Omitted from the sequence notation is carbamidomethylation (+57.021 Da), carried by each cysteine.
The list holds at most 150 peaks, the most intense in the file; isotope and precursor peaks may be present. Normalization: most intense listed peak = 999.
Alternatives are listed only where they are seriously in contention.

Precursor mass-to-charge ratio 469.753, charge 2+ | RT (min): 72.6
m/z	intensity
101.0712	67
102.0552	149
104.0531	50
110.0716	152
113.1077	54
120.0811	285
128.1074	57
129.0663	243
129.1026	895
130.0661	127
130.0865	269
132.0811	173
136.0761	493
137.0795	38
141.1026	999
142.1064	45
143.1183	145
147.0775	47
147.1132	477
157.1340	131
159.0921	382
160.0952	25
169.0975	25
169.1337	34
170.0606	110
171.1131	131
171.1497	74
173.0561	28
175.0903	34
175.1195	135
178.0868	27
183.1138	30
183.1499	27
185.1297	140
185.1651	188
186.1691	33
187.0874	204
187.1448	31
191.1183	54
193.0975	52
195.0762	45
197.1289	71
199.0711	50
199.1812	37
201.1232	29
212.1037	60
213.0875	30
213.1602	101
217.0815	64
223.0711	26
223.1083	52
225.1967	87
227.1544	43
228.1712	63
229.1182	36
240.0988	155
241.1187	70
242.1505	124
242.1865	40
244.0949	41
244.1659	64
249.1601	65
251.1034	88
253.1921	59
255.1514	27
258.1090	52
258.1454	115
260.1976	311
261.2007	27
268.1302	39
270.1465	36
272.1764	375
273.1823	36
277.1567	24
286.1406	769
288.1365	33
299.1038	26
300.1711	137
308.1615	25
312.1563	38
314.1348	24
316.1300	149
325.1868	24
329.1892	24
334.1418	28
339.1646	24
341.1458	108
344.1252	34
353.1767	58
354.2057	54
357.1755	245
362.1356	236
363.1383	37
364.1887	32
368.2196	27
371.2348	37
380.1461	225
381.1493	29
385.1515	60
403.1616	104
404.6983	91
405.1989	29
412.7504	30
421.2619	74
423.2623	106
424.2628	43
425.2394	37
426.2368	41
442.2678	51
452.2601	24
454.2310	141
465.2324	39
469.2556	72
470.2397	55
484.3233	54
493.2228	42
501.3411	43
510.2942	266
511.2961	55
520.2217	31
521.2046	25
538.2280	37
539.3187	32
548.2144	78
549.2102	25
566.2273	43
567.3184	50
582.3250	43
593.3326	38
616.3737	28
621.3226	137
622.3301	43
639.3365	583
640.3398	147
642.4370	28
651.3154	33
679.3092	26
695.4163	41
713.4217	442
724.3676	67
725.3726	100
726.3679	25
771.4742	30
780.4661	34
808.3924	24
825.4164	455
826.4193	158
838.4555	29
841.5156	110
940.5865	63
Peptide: LWESYIK [99%]
Modifications: none
Share of listed intensity explained: 41%
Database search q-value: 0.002
Protein match: Pre-mRNA-processing factor 39 (A0A8R1WG01)
Protein positions: 450-456
Protein's organism: Bombyx mori
Peak assignments: y1 +K = 147.1132, y2 +I = 260.1976, y3 +Y = 423.2623, y4 +S = 510.2942, y5 +E = 639.3365, y6 +W = 825.4164, b2 +LW = 300.1711, b5 +ESY = 679.3092, y1-H2O = 129.1026, y1-NH3 = 130.0865, y2-H2O = 242.1865, y5-H2O = 621.3226, y6-NH3 = 808.3924, y6-NH3^2+ = 404.6983, a2 = 272.1764, a5 = 651.3154, int. ESY-H2O = 362.1356, int. SYI = 364.1887, int. ESY = 380.1461, int. WES-H2O = 385.1515, int. WES = 403.1616, int. WESY = 566.2273, immonium E = 102.0552, immonium Y = 136.0761, immonium W = 159.0921, immonium Y M+1 = 137.0795, immonium W M+1 = 160.0952, y2 M+1 = 261.2007, a2 M+1 = 273.1823, int. ESY-H2O M+1 = 363.1383, int. ESY M+1 = 381.1493, y6-NH3^2+ M+1 = 405.1989, y3 M+1 = 424.2628, y4 M+1 = 511.2961, y5-H2O M+1 = 622.3301, y5 M+1 = 640.3398, y6 M+1 = 826.4193

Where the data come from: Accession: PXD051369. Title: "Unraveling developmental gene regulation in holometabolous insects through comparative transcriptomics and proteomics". Sample organism: Bombyx mori. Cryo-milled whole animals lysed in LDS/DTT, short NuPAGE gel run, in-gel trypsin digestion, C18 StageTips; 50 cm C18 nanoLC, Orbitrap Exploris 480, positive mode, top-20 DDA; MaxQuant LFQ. The sample: material: whole animal; time: pupa, day 3 post-pupation; stage: pupa. For digestion, trypsin was used. Acquisition details: instrument Orbitrap Exploris 480, fragmentation HCD.